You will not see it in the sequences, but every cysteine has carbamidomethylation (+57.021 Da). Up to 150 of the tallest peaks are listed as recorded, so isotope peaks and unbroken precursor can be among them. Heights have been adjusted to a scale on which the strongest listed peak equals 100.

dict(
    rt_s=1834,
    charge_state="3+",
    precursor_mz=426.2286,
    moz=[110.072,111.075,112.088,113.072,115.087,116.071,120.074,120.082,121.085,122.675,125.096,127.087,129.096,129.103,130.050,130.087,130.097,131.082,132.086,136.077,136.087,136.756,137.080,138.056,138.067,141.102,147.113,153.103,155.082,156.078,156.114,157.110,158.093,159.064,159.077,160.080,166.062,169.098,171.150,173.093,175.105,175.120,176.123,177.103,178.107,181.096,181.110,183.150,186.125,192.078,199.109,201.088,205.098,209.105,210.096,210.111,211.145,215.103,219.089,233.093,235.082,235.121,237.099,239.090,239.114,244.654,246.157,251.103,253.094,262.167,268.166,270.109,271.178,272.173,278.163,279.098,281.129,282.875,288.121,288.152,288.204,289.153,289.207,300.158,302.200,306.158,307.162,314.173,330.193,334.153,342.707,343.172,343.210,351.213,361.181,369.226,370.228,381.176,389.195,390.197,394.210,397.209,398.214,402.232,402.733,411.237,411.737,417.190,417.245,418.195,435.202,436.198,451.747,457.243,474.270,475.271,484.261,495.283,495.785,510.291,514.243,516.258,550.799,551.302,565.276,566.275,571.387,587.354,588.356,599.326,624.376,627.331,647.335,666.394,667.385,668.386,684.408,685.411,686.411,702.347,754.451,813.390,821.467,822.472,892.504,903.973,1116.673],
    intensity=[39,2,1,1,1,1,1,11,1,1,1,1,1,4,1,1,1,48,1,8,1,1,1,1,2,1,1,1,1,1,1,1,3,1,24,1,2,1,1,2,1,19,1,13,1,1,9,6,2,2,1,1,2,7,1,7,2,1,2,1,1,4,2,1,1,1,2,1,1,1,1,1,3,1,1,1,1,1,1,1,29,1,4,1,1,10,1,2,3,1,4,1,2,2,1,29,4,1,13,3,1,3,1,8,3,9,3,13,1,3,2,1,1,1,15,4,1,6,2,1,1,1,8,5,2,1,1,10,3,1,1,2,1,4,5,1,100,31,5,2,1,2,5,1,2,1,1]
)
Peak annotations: y1+ +R at 175.12, y2+ +L at 288.20, y3+ +E at 417.25, y4+ +G at 474.27, y5+ +L at 587.35, y6+ +P at 684.41, y6++ at 342.71, y7+ +H at 821.47, y7++ at 411.24, y8+ +A at 892.50, y9++ +P at 495.28, b2+ +SA at 159.08, b3+ +E at 288.12, y1-H2O+ at 157.11, y1-NH3+ at 158.09, y2-NH3+ at 271.18, y4-NH3+ at 457.24, y6-H2O+ at 666.39, y6-NH3+ at 667.39, y7-H2O++ at 402.23, y10-H2O++ at 550.80, b3-H2O+ at 270.11, a2+ at 131.08, int. PA-CO at 141.10, int. PA at 169.10, int. AE-CO at 173.09, int. AH-CO at 181.11, int. PL-CO at 183.15, int. AE at 201.09, int. AH at 209.11, int. PL at 211.15, int. HP at 235.12, int. PLG at 268.17, int. LGE at 300.16, int. PAH at 306.16, int. PLGE at 397.21, int. EPAH at 435.20, int. PLGEL at 510.29, imm. H at 110.07, imm. R-NH3 at 112.09, imm. H isotope at 111.08, a2+ isotope at 132.09, b2+ isotope at 160.08, y1+ isotope at 176.12, y2+ isotope at 289.21, int. PAH isotope at 307.16, y6++ isotope at 343.21, int. PLGE isotope at 398.21, y7-H2O++ isotope at 402.73, y7++ isotope at 411.74, y4+ isotope at 475.27, y9++ isotope at 495.79, y10-H2O++ isotope at 551.30, y5+ isotope at 588.36, y6-NH3+ isotope at 668.39, y6+ isotope at 685.41, y6+ 2nd isotope at 686.41, y7+ isotope at 822.47
ID: SAEPAHPLGELR
Confidence: firm, 99%
Could also be: none found
Modifications: none
Calculated mass: 1275.6571 Da
Intensity explained: 72%
Cleavages seen: 10 of 11
Taxon: Homo sapiens
Order not fixed by the main ion series: S1-A2

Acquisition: The sample was obtained from Homo sapiens. Fragmentation used: HCD.